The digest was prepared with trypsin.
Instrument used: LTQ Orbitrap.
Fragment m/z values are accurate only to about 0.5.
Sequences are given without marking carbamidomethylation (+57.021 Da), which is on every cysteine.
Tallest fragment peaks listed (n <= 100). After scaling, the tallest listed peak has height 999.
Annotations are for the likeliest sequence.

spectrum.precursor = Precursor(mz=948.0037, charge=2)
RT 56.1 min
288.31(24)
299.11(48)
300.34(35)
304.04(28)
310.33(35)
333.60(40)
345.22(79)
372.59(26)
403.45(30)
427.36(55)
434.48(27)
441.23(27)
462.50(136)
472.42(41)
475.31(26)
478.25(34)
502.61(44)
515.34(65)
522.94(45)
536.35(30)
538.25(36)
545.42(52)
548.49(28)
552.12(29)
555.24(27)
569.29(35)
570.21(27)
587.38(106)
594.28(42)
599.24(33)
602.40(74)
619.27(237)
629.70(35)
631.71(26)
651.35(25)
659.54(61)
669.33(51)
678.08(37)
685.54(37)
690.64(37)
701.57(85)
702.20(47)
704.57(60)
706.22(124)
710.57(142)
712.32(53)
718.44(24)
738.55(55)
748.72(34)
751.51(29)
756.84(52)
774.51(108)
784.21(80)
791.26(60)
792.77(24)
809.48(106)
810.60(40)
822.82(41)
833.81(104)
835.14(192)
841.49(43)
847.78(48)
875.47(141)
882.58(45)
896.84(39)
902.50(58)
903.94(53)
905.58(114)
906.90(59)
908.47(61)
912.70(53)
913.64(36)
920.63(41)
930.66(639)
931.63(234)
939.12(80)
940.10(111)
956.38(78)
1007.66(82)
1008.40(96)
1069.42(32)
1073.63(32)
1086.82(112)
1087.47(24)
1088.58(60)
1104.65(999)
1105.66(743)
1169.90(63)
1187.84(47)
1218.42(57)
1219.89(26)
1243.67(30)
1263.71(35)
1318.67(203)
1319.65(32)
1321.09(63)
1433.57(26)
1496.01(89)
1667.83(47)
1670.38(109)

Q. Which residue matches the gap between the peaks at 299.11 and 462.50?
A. Here the gap is 163.39, a match for tyrosine (Y) with its residue mass of 163.06.

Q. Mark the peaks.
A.
345.22 → y3 +PTK
710.57 → y7
809.48 → y8 +V
908.47 → y9 +V
1007.66 → y10 +V
1104.65 → y11 +P
1318.67 → y13 +TL
1667.83 → y16 +AYD
299.11 → b3 +NLA
462.50 → b4 +Y
774.51 → b7-NH3
1086.82 → b10 or y11-H2O
939.12 → parent-H2O 2+
810.60 → y8 isotope
1105.66 → y11 isotope
1319.65 → y13 isotope

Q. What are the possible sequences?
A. NLAYDTLPVVVHGNGPTK
Probability correct: 0.99
Lower-ranked matches: none in contention

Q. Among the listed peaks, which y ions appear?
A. y3, y7, y8, y9, y10, y11, y13 and y16.

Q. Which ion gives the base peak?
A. The peak at m/z 1104.65 is assigned to y11, which represents the last 11 residues (PVVVHGNGPTK), charge 1+.